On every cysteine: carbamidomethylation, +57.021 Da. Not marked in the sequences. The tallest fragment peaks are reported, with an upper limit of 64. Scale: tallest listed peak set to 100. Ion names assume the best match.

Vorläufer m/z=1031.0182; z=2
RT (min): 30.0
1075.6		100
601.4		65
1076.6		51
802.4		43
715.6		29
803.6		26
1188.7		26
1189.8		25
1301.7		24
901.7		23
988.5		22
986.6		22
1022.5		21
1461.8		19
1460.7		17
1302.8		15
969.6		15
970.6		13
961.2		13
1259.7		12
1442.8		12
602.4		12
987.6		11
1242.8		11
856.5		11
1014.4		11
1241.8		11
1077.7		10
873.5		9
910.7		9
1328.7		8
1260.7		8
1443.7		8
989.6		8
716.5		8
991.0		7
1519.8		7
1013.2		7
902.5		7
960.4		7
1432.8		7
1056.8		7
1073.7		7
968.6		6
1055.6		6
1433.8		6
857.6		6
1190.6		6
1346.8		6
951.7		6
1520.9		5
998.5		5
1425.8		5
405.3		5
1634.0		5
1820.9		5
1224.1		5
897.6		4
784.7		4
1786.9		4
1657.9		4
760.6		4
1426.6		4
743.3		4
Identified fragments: 405.3 is y3 | 601.4 is y5 | 715.6 is y6 | 802.4 is y7 | 988.5 is y9 | 1075.6 is y10 | 1188.7 is y11 | 1301.7 is y12 | 1432.8 is y13 | 1519.8 is y14 | 760.6 is y14 2+ | 1634.0 is y15 | 910.7 is y17 2+ | 873.5 is b8 | 986.6 is b9 | 1073.7 is b10 | 1259.7 is b12 | 1346.8 is b13 | 1460.7 is b14 | 743.3 is b7-NH3 | 856.5 is b8-NH3 | 968.6 is b9-H2O | 969.6 is b9-NH3 | 1055.6 is b10-H2O | 1241.8 is b12-H2O | 1328.7 is b13-H2O | 1442.8 is b14-H2O | 901.7 is y8 or y17-H2O 2+ | 602.4 is y5 13C | 716.5 is y6 13C | 803.6 is y7 13C | 857.6 is b8-NH3 13C | 987.6 is b9 13C | 989.6 is y9 13C | 1076.6 is y10 13C | 1260.7 is b12 13C | 1302.8 is y12 13C | 1433.8 is y13 13C | 1461.8 is b14 13C | 1520.9 is y14 13C
Leading candidate: LQGENSMLISSVSNPVETR
Confidence in the match: confident
Modifications: none
Calculated mass: 2060.0208 Da
Precursor error: +0.5 ppm
Matched intensity: 78%
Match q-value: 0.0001
Measured neutral mass: 2060.022 Da
Residues the ladder does not order: L1-Q2, G3-E4, S11-V12, P15-V16, E17-R19

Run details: Species of origin: Eubacterium limosum. The sample: strain: ATCC 8486; genome: CP019962.1; material: cells; treatment: gamma-butyrobetaine as growth substrate; dose: 50 mM; medium: defined anaerobic low salt medium. The sample was digested using trypsin. Measured on Orbitrap Fusion. MS2 resolution: low (0.5 m/z tolerance).